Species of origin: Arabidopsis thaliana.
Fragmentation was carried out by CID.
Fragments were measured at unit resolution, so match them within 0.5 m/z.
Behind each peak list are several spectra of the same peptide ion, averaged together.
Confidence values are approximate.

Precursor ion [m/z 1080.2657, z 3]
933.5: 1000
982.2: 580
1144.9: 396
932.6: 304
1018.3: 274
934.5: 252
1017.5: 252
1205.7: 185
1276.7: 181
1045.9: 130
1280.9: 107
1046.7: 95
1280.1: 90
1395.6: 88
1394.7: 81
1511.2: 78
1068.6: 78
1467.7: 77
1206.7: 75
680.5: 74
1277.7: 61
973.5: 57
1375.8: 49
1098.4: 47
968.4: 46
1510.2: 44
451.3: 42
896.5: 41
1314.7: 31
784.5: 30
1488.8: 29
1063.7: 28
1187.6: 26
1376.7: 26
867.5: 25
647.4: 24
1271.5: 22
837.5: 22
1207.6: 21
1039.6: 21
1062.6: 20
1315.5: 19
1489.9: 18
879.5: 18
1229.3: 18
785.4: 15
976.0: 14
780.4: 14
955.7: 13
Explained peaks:
mz,ion
933.5,y(7)
982.2,b(16) 2+
1144.9,b(20)-H2O 2+
932.6,b(15) 2+
934.5,y(7) isotope
1017.5,b(17) 2+
1205.7,y(10)
1276.7,y(11)
1045.9,b(18) 2+
1280.1,b(23) 2+
1394.7,b(26) 2+
1206.7,y(10) isotope
680.5,y(4)
1277.7,y(11) isotope
1375.8,y(12)
451.3,y(1)
1314.7,b(24)-H2O 2+
784.5,b(5)
1488.8,y(13)
1187.6,y(10)-H2O
1376.7,y(12) isotope
647.4,b(4)
1039.6,a(8)
1489.9,y(13) isotope
785.4,b(5) isotope
Best candidate: (itraq8)-AAAEHIGLPVNNC(cam)VLVAGSQPGVSAAK(itraq8), probable, 90%
Modified residues: an iTRAQ 8-plex tag on the N-terminus, carbamidomethylation on C13 and an iTRAQ 8-plex tag on K27; Molecular formula: C127[13C]14H236N40[15N]2O42S; Theoretical neutral mass: 3237.7753 Da; Share of listed intensity explained: 76%; Bonds covered: 10 of 26; Order not shown by the fragments: A1-E4, I6-V14, S19-Q20, P21-V23, S24-A26